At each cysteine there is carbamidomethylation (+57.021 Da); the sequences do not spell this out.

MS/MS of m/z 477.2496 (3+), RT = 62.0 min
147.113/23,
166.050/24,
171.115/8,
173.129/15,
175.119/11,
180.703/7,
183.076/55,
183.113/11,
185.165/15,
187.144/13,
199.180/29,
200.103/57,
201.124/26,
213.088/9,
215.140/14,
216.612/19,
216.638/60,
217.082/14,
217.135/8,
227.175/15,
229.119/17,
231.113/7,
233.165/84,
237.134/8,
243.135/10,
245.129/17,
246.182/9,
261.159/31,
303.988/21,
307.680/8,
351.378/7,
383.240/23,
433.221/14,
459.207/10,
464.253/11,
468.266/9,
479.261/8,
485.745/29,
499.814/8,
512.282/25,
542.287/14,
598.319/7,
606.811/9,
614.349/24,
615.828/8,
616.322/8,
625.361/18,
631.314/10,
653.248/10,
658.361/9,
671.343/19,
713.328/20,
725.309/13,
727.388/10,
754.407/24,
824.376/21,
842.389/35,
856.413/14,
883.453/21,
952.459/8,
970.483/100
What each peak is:
ion	m/z
y_8	970.483
b_2	200.103
b_2-NH3	183.076
y_8^2	485.745
y_4	512.282
y_6	754.407
y_1	147.113
y_3	383.240
y_7	883.453
y_11-NH3^2	671.343
y_5	625.361
y_7-H2O^2	433.221
y_9^2	542.287
LSEE internal	459.207
y_2	246.182
y_10-H2O^2	606.811
y_10^2	615.828
LEHV internal	479.261
Proposed peptide: AQFLSEELEHVK (confident, 99%)
Chemical formula: C64H100N16O21
Bonds covered: 10 of 11
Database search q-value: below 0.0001
Organism: Bos taurus
Residues whose order the peaks leave open: A1-Q2

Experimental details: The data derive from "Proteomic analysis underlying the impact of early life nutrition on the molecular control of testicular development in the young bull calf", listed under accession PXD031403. The biological material was derived from Bos taurus. Proteolysis: trypsin. The spectra come from Q Exactive, and fragmentation was by HCD.